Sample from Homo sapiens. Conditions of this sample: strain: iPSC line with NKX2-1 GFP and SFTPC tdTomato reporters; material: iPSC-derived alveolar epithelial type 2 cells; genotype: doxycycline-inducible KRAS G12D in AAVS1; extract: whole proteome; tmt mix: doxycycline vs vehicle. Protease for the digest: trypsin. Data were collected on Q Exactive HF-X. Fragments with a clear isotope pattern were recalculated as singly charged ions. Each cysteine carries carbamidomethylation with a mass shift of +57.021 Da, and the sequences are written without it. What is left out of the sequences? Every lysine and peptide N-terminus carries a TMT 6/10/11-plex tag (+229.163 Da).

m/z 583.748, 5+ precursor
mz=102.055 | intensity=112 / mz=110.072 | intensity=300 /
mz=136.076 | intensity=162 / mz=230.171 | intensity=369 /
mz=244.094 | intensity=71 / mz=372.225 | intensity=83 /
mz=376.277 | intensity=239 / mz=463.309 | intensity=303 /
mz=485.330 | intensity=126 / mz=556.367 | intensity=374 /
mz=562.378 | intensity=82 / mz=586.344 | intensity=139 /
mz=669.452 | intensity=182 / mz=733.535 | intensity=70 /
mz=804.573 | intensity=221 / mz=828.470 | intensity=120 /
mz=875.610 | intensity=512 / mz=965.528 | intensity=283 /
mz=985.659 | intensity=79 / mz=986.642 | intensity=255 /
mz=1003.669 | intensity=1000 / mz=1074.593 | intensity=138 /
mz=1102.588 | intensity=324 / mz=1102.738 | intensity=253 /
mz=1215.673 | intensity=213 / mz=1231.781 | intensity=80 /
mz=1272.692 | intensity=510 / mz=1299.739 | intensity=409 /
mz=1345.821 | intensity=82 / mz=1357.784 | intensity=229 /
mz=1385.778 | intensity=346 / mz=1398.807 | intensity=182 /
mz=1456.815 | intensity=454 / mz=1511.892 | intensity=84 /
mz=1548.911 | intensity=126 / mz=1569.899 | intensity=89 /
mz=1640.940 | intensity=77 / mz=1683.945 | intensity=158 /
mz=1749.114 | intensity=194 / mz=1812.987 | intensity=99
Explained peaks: 376.277 y(1) | 733.535 y(2) | 804.573 y(3) | 875.610 y(4) | 1003.669 y(5) | 1102.738 y(6) | 1231.781 y(7) | 1345.821 y(8) | 586.344 b(3) | 828.470 b(5) | 965.528 b(6) | 1102.588 b(7) | 1215.673 b(8) | 1272.692 b(9) | 1385.778 b(10) | 1456.815 b(11) | 1569.899 b(12) | 1683.945 b(13) | 1812.987 b(14) | 986.642 y(5)-NH3 | 1074.593 a(7) | 1357.784 a(10) | 244.094 QD internal | 102.055 immonium E | 110.072 immonium H | 230.171 whole tag
Proposed peptides:
1) IQDLEHHLGLALNEVQAAKK (secure, 99%)
Modifications: only the fixed ones
Formula: C122[13C]12H223N32[15N]3O36
Calculated mass: 2913.7009 Da
Cleavages seen: 16 of 19
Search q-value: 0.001
From protein: Rab GTPase-activating protein 1 (RABGAP1, Q9Y3P9)
Organism: Homo sapiens
Measured neutral mass: 2913.704 Da
Order not shown by the fragments: I1-D3, L4-E5